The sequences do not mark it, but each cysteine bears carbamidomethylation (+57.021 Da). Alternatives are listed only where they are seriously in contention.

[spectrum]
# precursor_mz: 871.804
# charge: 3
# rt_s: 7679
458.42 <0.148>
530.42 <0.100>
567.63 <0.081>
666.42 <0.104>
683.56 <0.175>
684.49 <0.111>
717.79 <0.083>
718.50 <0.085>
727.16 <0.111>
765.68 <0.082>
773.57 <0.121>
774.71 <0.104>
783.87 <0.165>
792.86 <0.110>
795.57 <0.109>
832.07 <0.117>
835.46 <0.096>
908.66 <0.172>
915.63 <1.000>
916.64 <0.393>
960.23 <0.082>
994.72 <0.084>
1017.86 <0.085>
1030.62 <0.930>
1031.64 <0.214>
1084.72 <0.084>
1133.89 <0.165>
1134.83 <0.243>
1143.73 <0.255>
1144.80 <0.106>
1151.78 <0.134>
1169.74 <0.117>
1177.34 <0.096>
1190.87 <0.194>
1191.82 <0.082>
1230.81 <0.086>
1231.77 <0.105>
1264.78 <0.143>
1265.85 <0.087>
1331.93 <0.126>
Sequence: EPSKLEELGSVLTSLDPGDSIVISK [probable, 90%]
Mods: none
Chemical formula: C114H193N27O42
Calculated monoisotopic mass: 2612.3796 Da
Matched intensity: 70%
Backbone bonds with an ion: 8 of 24
Order not fixed by the main ion series: E1-V11, P17-I21, V22-I23, S24-K25
Identified fragments: 458.42 [y(9)(2+)] | 666.42 [y(13)(2+) or b(6)-H2O] | 683.56 [b(13)-H2O(2+)] | 727.16 [b(14)-H2O(2+)] | 792.86 [b(15)(2+)] | 795.57 [b(7)-H2O] | 908.66 [b(8)-H2O] | 915.63 [y(9)] | 916.64 [y(9) isotope] | 1030.62 [y(10)] | 1031.64 [y(10) isotope] | 1084.72 [b(21)(2+)] | 1143.73 [y(11)] | 1144.80 [y(11) isotope] | 1151.78 [b(11)-H2O] | 1169.74 [b(11)] | 1190.87 [b(23)(2+)] | 1230.81 [y(12)] | 1264.78 [b(12)-H2O] | 1265.85 [b(12)-H2O isotope] | 1331.93 [y(13)]

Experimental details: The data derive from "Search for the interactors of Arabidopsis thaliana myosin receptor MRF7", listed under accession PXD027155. Sample from Arabidopsis thaliana. Sample details: strain: Col-0; material: whole seedlings; genotype: overexpression of GFP-MRF7; treatment: GFP-Trap pull-down; time: 2 weeks; medium: half-strength MS agar; extract: GFP-Trap co-immunoprecipitate, in-gel trypsin digest. Peptides were produced with trypsin as the protease. Recorded with CID fragmentation (instrument: LTQ Orbitrap Velos). Low-resolution MS/MS; allow 0.5 m/z on fragment masses.